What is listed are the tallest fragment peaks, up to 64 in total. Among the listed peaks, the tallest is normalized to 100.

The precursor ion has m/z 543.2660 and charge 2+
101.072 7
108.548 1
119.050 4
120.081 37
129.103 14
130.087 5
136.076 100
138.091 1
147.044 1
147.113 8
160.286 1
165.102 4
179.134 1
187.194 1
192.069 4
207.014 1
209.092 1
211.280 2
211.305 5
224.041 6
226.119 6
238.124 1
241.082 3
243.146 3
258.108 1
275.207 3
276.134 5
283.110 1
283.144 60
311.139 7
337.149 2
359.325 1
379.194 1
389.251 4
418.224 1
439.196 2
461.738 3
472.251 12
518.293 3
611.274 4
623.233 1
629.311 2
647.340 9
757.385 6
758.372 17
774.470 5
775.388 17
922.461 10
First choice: YFQEENKK
Confidence: 0.99
Chemical formula: C49H72N12O16; Calculated monoisotopic mass: 1084.5189 Da; Precursor mass error: -1.4 ppm; Matched intensity: 81%; Bond coverage: 7 of 7; Measured neutral mass: 1084.517 Da; Stretches of unproven order: none
Explained peaks: 147.113 (y1+) | 275.207 (y2+) | 389.251 (y3+) | 518.293 (y4+) | 647.340 (y5+) | 775.388 (y6+) | 922.461 (y7+) | 461.738 (y7++) | 311.139 (b2+) | 439.196 (b3+) | 129.103 (y1-H2O+) | 130.087 (y1-NH3+) | 757.385 (y6-H2O+) | 758.372 (y6-NH3+) | 379.194 (y6-H2O++) | 283.144 (a2+) | 243.146 (internal-NK) | 258.108 (internal-QE) | 276.134 (internal-FQ) | 101.072 (imm(Q)) | 120.081 (imm(F)) | 136.076 (imm(Y))

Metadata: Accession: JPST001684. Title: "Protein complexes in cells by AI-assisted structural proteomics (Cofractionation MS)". Species of origin: Bacillus subtilis subsp. subtilis str. 168. Recorded for this sample: strain: 168. Protein digestion was performed with trypsin. Instrument for these spectra: Q Exactive.